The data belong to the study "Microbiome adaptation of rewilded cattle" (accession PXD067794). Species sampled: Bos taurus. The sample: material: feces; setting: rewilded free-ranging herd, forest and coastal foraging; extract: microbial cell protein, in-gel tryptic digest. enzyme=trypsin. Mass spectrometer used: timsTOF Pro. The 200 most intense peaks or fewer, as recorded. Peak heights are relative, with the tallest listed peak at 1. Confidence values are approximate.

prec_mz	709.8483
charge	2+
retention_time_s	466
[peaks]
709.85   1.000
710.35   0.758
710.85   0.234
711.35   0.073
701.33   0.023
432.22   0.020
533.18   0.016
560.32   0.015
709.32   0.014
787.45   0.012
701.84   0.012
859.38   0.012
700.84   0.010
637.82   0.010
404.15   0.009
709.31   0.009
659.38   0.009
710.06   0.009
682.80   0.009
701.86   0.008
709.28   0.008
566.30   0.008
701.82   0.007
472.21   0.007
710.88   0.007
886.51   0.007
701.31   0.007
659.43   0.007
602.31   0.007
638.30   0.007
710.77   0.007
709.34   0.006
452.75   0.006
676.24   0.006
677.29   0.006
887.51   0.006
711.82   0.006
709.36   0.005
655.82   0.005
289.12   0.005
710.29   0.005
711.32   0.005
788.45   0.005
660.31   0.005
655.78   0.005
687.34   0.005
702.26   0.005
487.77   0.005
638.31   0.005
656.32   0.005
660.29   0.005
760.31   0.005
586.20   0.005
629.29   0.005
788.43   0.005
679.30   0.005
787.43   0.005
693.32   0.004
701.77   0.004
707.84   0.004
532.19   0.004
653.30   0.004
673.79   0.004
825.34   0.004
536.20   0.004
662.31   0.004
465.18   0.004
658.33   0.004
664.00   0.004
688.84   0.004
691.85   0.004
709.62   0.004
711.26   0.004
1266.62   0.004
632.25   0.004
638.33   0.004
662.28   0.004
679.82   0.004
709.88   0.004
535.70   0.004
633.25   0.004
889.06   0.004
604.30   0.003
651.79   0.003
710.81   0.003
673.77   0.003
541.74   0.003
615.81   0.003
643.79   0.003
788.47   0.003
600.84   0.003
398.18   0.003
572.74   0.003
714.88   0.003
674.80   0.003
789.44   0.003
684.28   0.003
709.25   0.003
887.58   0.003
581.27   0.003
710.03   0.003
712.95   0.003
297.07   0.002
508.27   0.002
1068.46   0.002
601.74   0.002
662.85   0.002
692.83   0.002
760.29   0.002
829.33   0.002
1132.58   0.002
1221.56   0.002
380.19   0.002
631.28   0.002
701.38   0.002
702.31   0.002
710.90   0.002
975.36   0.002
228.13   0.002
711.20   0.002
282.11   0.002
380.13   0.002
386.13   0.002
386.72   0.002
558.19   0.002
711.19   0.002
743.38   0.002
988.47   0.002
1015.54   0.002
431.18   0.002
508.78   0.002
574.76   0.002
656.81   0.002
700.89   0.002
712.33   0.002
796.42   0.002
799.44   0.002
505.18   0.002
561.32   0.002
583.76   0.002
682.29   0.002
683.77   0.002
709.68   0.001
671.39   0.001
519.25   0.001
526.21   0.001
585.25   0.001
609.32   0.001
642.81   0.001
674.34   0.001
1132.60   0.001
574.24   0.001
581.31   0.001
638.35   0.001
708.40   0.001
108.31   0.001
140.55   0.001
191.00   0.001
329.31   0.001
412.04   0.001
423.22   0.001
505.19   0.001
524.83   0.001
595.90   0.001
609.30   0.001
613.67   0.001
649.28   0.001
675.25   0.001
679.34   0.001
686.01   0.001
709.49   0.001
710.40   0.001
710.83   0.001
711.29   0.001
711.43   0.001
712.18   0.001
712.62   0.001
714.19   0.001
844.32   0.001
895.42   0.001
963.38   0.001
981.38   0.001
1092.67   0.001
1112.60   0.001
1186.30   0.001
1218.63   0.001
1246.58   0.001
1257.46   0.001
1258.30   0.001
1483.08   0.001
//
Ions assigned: b_3 at 289.12, b_4-H2O at 386.13, b_4 at 404.15, int. SDEV at 431.18, y_3 at 432.22, a_5 at 505.19, y_8++ at 508.27, y_8++ iso1 at 508.78, b_5 at 533.18, y_4 at 560.32, y_4 iso1 at 561.32, y_10++ at 609.30, b_6 at 632.25, y_11++ at 637.82, y_11++ iso1 at 638.31, y_5 at 659.38, precursor-H2O++ at 700.84, precursor-NH3++ at 701.33, precursor++ at 709.85, b_7 at 760.31, y_6 at 787.45, y_6 iso1 at 788.45, y_6 iso2 at 789.44, b_8 at 859.38, y_7 at 886.51, y_8 at 1015.54
Peptide matches:
1) (+57.02)-SGSDEVQVKQER	leaning, 70%
2) anything else	doubtful, 30%
Neutral mass: 1417.682 Da